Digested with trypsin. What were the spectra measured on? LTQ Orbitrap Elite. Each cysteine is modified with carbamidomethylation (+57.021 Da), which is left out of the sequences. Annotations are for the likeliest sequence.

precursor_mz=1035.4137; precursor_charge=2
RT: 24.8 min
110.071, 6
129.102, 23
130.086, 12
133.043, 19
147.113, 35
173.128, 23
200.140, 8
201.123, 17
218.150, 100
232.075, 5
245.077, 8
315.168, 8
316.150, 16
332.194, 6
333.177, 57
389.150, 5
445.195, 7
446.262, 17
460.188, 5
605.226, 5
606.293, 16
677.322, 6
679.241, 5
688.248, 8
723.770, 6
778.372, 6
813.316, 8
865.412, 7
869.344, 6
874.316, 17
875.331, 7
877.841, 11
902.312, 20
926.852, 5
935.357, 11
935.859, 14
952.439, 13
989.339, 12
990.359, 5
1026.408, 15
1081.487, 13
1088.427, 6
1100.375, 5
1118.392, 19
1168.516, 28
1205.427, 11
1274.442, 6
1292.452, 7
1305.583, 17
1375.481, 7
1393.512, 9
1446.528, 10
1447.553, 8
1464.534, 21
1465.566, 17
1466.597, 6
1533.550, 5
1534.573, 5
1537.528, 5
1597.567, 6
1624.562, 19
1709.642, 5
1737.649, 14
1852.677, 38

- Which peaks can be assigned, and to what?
  imm(H) at 110.071; y_1-18 at 129.102; y_1-17 at 130.086; imm(C(cam)) at 133.043; y_1 at 147.113; a_2 at 173.128; y_2-18 at 200.140; b_2 at 201.123; y_2 at 218.150; internal-AC at 232.075; internal-DE at 245.077; y_3-18 at 315.168; b_3 at 316.150; y_3 at 333.177; internal-CLN(deam) at 389.150; b_4 at 445.195; y_4 at 446.262; internal-ACLN(deam) at 460.188; b_5 at 605.226; y_5 at 606.293; y_6 at 677.322; b_12-18^2 at 688.248; b_13-18^2 at 723.770; y_7 at 778.372; y_14^2 at 813.316; y_8 at 865.412; b_15^2 at 869.344; a_7 at 874.316; y_15^2 at 877.841; b_7 at 902.312; b_16^2 at 926.852; y_16^2 at 935.357; y_16^2 iso1 at 935.859; y_9 at 952.439; b_8 at 989.339; precursor-18^2 at 1026.408; y_10 at 1081.487; b_9-18 at 1100.375; b_9 at 1118.392; y_11 at 1168.516; b_10 at 1205.427; b_11-18 at 1274.442; b_11 at 1292.452; y_12 at 1305.583; b_12-18 at 1375.481; b_12 at 1393.512; b_13-18 at 1446.528; b_13 at 1464.534; b_14 at 1624.562; b_15 at 1737.649; b_16 at 1852.677

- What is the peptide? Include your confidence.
  SLDECCHSESSTACLN(deam)AK, 0.99

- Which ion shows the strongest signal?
  The signal at m/z 218.150 is annotated y_2: the last 2 residues (AK), charge 1+.

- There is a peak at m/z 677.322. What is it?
  At m/z 677.322 the ion is y_6, which denotes the last 6 residues (ACLNAK), charge 1+.

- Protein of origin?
  Vitamin D-binding protein (GC, Q3MHN5, Bos taurus), residues 370 to 387.

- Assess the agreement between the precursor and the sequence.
  Calculation gives m/z 1035.4141, hence an error of -0.4 ppm.